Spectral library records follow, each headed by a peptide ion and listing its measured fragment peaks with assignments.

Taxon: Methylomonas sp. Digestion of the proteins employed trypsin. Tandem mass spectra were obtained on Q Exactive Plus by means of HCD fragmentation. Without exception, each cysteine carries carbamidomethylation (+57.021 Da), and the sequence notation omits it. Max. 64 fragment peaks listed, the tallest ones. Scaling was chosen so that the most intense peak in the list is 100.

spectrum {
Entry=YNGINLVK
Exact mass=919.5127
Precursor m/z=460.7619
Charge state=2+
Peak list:
Ion at 107.049, int. 1
Ion at 110.071, int. 3
Ion at 119.049, int. 7
Ion at 120.081, int. 3
Ion at 127.087, int. 9
Ion at 129.102, int. 8 [y1-H2O]
Ion at 130.086, int. 8 [y1-NH3]
Ion at 136.076, int. 100 [immonium Y]
Ion at 143.118, int. 5 [internal GI-CO]
Ion at 147.044, int. 6
Ion at 147.113, int. 10 [y1]
Ion at 156.077, int. 2
Ion at 171.113, int. 3 [internal GI]
Ion at 172.071, int. 3 [internal NG]
Ion at 175.119, int. 2
Ion at 181.097, int. 3
Ion at 185.165, int. 2
Ion at 191.081, int. 2
Ion at 200.139, int. 4 [internal IN-CO]
Ion at 205.096, int. 1
Ion at 207.112, int. 1
Ion at 228.134, int. 7 [internal IN]
Ion at 233.092, int. 15
Ion at 240.134, int. 2
Ion at 240.170, int. 2
Ion at 246.181, int. 7 [y2]
Ion at 250.118, int. 2 [a2]
Ion at 255.144, int. 1
Ion at 261.086, int. 5 [b2-NH3]
Ion at 268.129, int. 2
Ion at 268.163, int. 1
Ion at 278.113, int. 3 [b2]
Ion at 285.155, int. 17 [internal NGI]
Ion at 327.202, int. 3 [internal NLV]
Ion at 335.134, int. 2 [b3]
Ion at 339.202, int. 1
Ion at 341.218, int. 1 [internal INL]
Ion at 353.219, int. 1
Ion at 359.264, int. 3 [y3]
Ion at 364.161, int. 2
Ion at 370.245, int. 3
Ion at 382.171, int. 5
Ion at 384.225, int. 1
Ion at 385.187, int. 1
Ion at 398.239, int. 6 [internal GINL]
Ion at 399.198, int. 3 [internal NGIN]
Ion at 403.197, int. 4
Ion at 424.235, int. 1
Ion at 450.233, int. 2
Ion at 452.293, int. 1
Ion at 456.280, int. 2 [y4-NH3]
Ion at 467.262, int. 3
Ion at 469.314, int. 1
Ion at 473.307, int. 7 [y4]
Ion at 477.244, int. 1
Ion at 478.229, int. 2
Ion at 495.257, int. 3
Ion at 512.284, int. 3
Ion at 549.301, int. 1
Ion at 586.386, int. 1 [y5]
Ion at 643.412, int. 9 [y6]
Ion at 740.429, int. 5 [y7-NH3]
Ion at 757.455, int. 7 [y7]
Ion at 899.531, int. 1
}
Confidence in the match: 99%

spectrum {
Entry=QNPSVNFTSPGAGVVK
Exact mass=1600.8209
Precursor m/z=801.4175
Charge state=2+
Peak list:
Ion at 101.071, int. 15 [a1]
Ion at 129.102, int. 13 [y1-H2O]
Ion at 130.086, int. 10 [y1-NH3]
Ion at 147.113, int. 20 [y1]
Ion at 157.097, int. 18 [internal GV]
Ion at 167.081, int. 26 [internal PS-H2O]
Ion at 181.061, int. 27
Ion at 185.092, int. 27 [internal PS]
Ion at 197.104, int. 14
Ion at 198.087, int. 40
Ion at 209.056, int. 9
Ion at 214.119, int. 5 [internal VN]
Ion at 215.114, int. 6 [a2]
Ion at 225.098, int. 38 [b2-H2O]
Ion at 226.082, int. 36 [b2-NH3]
Ion at 226.117, int. 6 [internal PGA]
Ion at 238.155, int. 5
Ion at 243.109, int. 44 [b2]
Ion at 246.181, int. 20 [y2]
Ion at 256.165, int. 6 [internal GVV]
Ion at 262.118, int. 7 [internal NF]
Ion at 266.150, int. 17 [internal PSV-H2O]
Ion at 283.140, int. 11 [internal PGAG]
Ion at 284.162, int. 8 [internal PSV]
Ion at 295.140, int. 5
Ion at 301.151, int. 5 [internal SVN]
Ion at 323.134, int. 12 [b3-NH3]
Ion at 340.161, int. 6 [b3]
Ion at 354.214, int. 12
Ion at 365.146, int. 7
Ion at 375.130, int. 11
Ion at 382.210, int. 24 [internal PGAGV]
Ion at 391.171, int. 6
Ion at 392.156, int. 44
Ion at 398.203, int. 17 [internal NPSV]
Ion at 402.271, int. 20 [y4]
Ion at 409.182, int. 12 [b4-H2O]
Ion at 410.166, int. 12 [b4-NH3]
Ion at 463.224, int. 6
Ion at 469.241, int. 7
Ion at 473.308, int. 7 [y5]
Ion at 481.279, int. 16 [internal PGAGVV]
Ion at 490.240, int. 6
Ion at 491.225, int. 13
Ion at 499.289, int. 5
Ion at 508.252, int. 7 [b5-H2O]
Ion at 530.330, int. 8 [y6]
Ion at 545.272, int. 7 [internal PSVNF]
Ion at 568.310, int. 5
Ion at 609.372, int. 6
Ion at 627.382, int. 100 [y7]
Ion at 680.370, int. 8 [y14²⁺]
Ion at 714.414, int. 39 [y8]
Ion at 715.427, int. 12
Ion at 770.348, int. 5 [b7-NH3]
Ion at 792.412, int. 6 [precursor-H2O²⁺]
Ion at 792.912, int. 6 [precursor-H2O²⁺ isotope]
Ion at 815.462, int. 39 [y9]
Ion at 962.531, int. 26 [y10]
Ion at 1059.547, int. 8 [y11-NH3]
Ion at 1076.573, int. 43 [y11]
Ion at 1175.640, int. 11 [y12]
Ion at 1262.674, int. 9 [y13]
Ion at 1359.727, int. 22 [y14]
}
Confidence in the match: 99%

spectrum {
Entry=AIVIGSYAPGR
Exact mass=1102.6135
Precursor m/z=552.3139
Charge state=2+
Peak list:
Ion at 101.071, int. 3
Ion at 102.056, int. 2
Ion at 110.072, int. 20
Ion at 112.087, int. 3 [immonium R-NH3]
Ion at 115.087, int. 2
Ion at 120.081, int. 5
Ion at 127.087, int. 2 [internal PG-CO]
Ion at 129.102, int. 12
Ion at 130.086, int. 4
Ion at 131.082, int. 3
Ion at 136.076, int. 8 [immonium Y]
Ion at 141.102, int. 2
Ion at 143.118, int. 11 [internal IG-CO]
Ion at 145.061, int. 3 [internal GS]
Ion at 147.113, int. 6
Ion at 155.081, int. 3 [internal PG]
Ion at 157.134, int. 61 [a2]
Ion at 158.092, int. 4 [y1-NH3]
Ion at 159.077, int. 3
Ion at 167.093, int. 4
Ion at 171.113, int. 4 [internal IG]
Ion at 172.108, int. 5
Ion at 173.056, int. 2
Ion at 173.128, int. 2
Ion at 175.119, int. 14 [y1]
Ion at 178.053, int. 3
Ion at 183.149, int. 12
Ion at 185.129, int. 87 [b2]
Ion at 185.165, int. 27 [internal IV-CO]
Ion at 197.129, int. 2
Ion at 198.088, int. 3
Ion at 201.124, int. 2
Ion at 210.025, int. 4
Ion at 211.144, int. 3
Ion at 213.160, int. 8 [internal IV]
Ion at 215.140, int. 2
Ion at 228.135, int. 2
Ion at 239.176, int. 10
Ion at 240.135, int. 2
Ion at 242.150, int. 3
Ion at 255.145, int. 3
Ion at 269.161, int. 4
Ion at 270.183, int. 3 [internal VIG]
Ion at 284.197, int. 30 [b3]
Ion at 290.114, int. 4 [internal GSY-H2O]
Ion at 308.124, int. 4 [internal GSY]
Ion at 312.166, int. 28 [y3-NH3]
Ion at 319.198, int. 2
Ion at 329.193, int. 17 [y3]
Ion at 346.182, int. 2
Ion at 379.160, int. 4 [internal GSYA]
Ion at 383.203, int. 4 [y4-NH3]
Ion at 400.230, int. 13 [y4]
Ion at 459.270, int. 2
Ion at 556.259, int. 3
Ion at 563.294, int. 11 [y5]
Ion at 650.325, int. 19 [y6]
Ion at 689.336, int. 6 [y7-H2O]
Ion at 707.346, int. 100 [y7]
Ion at 733.450, int. 5
Ion at 802.414, int. 3 [y8-H2O]
Ion at 820.431, int. 54 [y8]
Ion at 919.499, int. 23 [y9]
Ion at 933.446, int. 3
}
Confidence in the match: 99%

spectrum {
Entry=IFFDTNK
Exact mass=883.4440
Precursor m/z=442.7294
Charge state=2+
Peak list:
Ion at 103.055, int. 2
Ion at 110.072, int. 4
Ion at 120.081, int. 100 [immonium F]
Ion at 129.066, int. 3
Ion at 129.102, int. 35 [y1-H2O]
Ion at 130.087, int. 7 [y1-NH3]
Ion at 136.076, int. 2
Ion at 141.102, int. 2
Ion at 142.123, int. 2
Ion at 143.118, int. 23
Ion at 147.113, int. 15 [y1]
Ion at 158.093, int. 2
Ion at 169.097, int. 2
Ion at 171.113, int. 3
Ion at 175.119, int. 5
Ion at 187.108, int. 4
Ion at 189.087, int. 2 [internal DT-CO]
Ion at 197.129, int. 6
Ion at 199.072, int. 2 [internal DT-H2O]
Ion at 199.180, int. 2
Ion at 201.124, int. 8
Ion at 209.092, int. 4
Ion at 215.103, int. 2
Ion at 215.139, int. 5
Ion at 216.098, int. 5 [internal TN]
Ion at 217.081, int. 5 [internal DT]
Ion at 226.119, int. 12
Ion at 227.103, int. 2
Ion at 229.120, int. 2
Ion at 233.165, int. 45 [a2]
Ion at 235.108, int. 4 [internal FD-CO]
Ion at 243.144, int. 2 [y2-H2O]
Ion at 244.093, int. 2
Ion at 244.129, int. 10 [y2-NH3]
Ion at 261.156, int. 27 [b2]
Ion at 263.103, int. 14 [internal FD]
Ion at 267.149, int. 13 [internal FF-CO]
Ion at 295.144, int. 6 [internal FF]
Ion at 309.157, int. 2
Ion at 327.168, int. 5
Ion at 343.162, int. 3
Ion at 344.194, int. 2 [y3-H2O]
Ion at 345.178, int. 5 [y3-NH3]
Ion at 346.140, int. 5 [internal FDT-H2O]
Ion at 362.204, int. 25 [y3]
Ion at 364.150, int. 6 [internal FDT]
Ion at 372.186, int. 2
Ion at 397.090, int. 2
Ion at 410.171, int. 6 [internal FFD]
Ion at 427.219, int. 2
Ion at 459.219, int. 3 [y4-H2O]
Ion at 460.196, int. 3
Ion at 477.231, int. 14 [y4]
Ion at 479.180, int. 2
Ion at 511.220, int. 2 [internal FFDT]
Ion at 589.260, int. 2
Ion at 606.287, int. 3 [b5-H2O]
Ion at 607.274, int. 2 [y5-NH3]
Ion at 624.299, int. 26 [b5]
Ion at 646.302, int. 5
Ion at 715.431, int. 2
Ion at 753.354, int. 2 [y6-H2O]
Ion at 754.343, int. 2 [y6-NH3]
Ion at 771.368, int. 17 [y6]
}
Confidence in the match: 99%

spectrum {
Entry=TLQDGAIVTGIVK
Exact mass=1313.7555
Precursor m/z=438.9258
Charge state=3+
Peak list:
Ion at 101.071, int. 30 [immonium Q]
Ion at 110.072, int. 22
Ion at 120.081, int. 33
Ion at 129.102, int. 60 [y1-H2O]
Ion at 130.087, int. 36 [y1-NH3]
Ion at 136.076, int. 11
Ion at 142.123, int. 9
Ion at 143.118, int. 26 [internal GI-CO]
Ion at 147.113, int. 59 [y1]
Ion at 157.134, int. 10
Ion at 171.112, int. 11 [internal GI]
Ion at 173.056, int. 8 [internal DG]
Ion at 173.129, int. 14 [internal VT-CO]
Ion at 175.119, int. 13
Ion at 183.113, int. 9 [internal VT-H2O]
Ion at 185.165, int. 21 [internal IV-CO]
Ion at 187.144, int. 77 [a2]
Ion at 198.087, int. 17
Ion at 201.124, int. 22 [internal VT]
Ion at 212.103, int. 8
Ion at 213.160, int. 11 [internal IV]
Ion at 215.139, int. 23 [b2]
Ion at 227.066, int. 9
Ion at 228.169, int. 10 [y2-H2O]
Ion at 240.134, int. 23 [internal VTG-H2O]
Ion at 242.150, int. 11 [internal LQ]
Ion at 244.093, int. 47 [internal QD]
Ion at 244.166, int. 47
Ion at 246.181, int. 72 [y2]
Ion at 258.145, int. 14 [internal VTG]
Ion at 272.160, int. 52 [internal TGI]
Ion at 284.087, int. 8
Ion at 301.115, int. 12 [internal QDG]
Ion at 309.120, int. 8
Ion at 325.187, int. 12 [b3-H2O]
Ion at 327.129, int. 23
Ion at 343.197, int. 14 [b3]
Ion at 343.234, int. 30
Ion at 345.140, int. 12
Ion at 348.201, int. 11
Ion at 355.125, int. 13
Ion at 357.180, int. 17 [internal LQD]
Ion at 358.208, int. 9
Ion at 371.229, int. 31 [internal IVTG]
Ion at 372.151, int. 13 [internal QDGA]
Ion at 414.212, int. 23
Ion at 414.707, int. 9
Ion at 416.287, int. 44 [y4]
Ion at 423.218, int. 21
Ion at 456.174, int. 9
Ion at 457.242, int. 8
Ion at 458.225, int. 14 [b4]
Ion at 497.234, int. 8 [b5-H2O]
Ion at 505.282, int. 10
Ion at 517.335, int. 100 [y5]
Ion at 545.284, int. 13
Ion at 558.290, int. 8 [a6]
Ion at 568.273, int. 21 [b6-H2O]
Ion at 569.264, int. 8
Ion at 586.283, int. 18 [b6]
Ion at 598.393, int. 10 [y6-H2O]
Ion at 616.404, int. 60 [y6]
Ion at 618.362, int. 9
Ion at 729.486, int. 11 [y7]
}
Confidence in the match: 99%